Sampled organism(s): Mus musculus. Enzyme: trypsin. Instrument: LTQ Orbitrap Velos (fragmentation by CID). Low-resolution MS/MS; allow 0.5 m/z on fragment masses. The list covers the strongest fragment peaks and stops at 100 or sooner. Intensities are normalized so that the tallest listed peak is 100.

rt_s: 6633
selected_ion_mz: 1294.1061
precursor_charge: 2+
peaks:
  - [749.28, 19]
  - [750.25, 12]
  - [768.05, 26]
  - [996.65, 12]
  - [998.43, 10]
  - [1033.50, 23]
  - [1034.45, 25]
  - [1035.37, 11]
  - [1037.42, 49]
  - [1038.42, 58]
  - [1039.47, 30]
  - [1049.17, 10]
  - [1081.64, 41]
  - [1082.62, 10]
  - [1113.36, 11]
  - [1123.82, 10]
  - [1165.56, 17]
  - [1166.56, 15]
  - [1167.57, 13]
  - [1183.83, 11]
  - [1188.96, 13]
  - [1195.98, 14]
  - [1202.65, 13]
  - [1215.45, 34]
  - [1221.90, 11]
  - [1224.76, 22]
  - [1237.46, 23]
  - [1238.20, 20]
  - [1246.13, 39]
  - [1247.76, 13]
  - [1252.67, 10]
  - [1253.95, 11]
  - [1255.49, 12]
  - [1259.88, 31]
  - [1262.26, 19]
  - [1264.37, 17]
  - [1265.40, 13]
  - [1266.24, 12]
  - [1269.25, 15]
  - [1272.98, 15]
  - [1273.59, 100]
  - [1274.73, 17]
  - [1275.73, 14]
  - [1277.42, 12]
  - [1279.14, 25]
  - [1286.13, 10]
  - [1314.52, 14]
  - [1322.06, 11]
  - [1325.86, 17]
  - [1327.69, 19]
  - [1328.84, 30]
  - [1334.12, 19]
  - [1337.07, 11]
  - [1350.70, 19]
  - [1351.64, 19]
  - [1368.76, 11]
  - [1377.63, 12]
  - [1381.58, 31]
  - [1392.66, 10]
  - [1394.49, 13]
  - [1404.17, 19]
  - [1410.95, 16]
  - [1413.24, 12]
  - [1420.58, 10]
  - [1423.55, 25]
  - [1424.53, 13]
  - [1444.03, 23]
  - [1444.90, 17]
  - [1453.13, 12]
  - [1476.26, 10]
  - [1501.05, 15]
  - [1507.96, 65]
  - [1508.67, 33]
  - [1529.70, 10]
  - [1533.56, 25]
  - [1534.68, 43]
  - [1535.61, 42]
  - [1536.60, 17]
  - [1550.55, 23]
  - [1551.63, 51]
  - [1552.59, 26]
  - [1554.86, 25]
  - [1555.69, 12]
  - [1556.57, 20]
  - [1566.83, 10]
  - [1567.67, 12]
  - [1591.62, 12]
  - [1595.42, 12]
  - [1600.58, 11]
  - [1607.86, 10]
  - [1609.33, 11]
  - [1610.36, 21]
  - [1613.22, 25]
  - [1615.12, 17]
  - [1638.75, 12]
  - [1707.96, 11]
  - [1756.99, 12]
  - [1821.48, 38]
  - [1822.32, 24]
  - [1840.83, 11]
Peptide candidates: {"[+229.1629]-GFFIC[+125.0477]DQPYEPVSPYSC[+125.0477]R": 0.85}
Modified residues: a TMT 6/10/11-plex tag on the N-terminus, N-ethylmaleimide on C5 and N-ethylmaleimide on C17; Precursor error: +8.3 ppm; Bonds covered: 3 of 17; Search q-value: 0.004; Taxon: Mus musculus; Measured neutral mass: 2586.198 Da; Order not fixed by the main ion series: G1-D6, P8-E10, P11-R18
Labelled peaks: 1033.50 = y8, 1037.42 = b6, 1165.56 = b7, 1166.56 = b7+i, 1550.55 = y12, 1554.86 = b10, 1555.69 = b10+i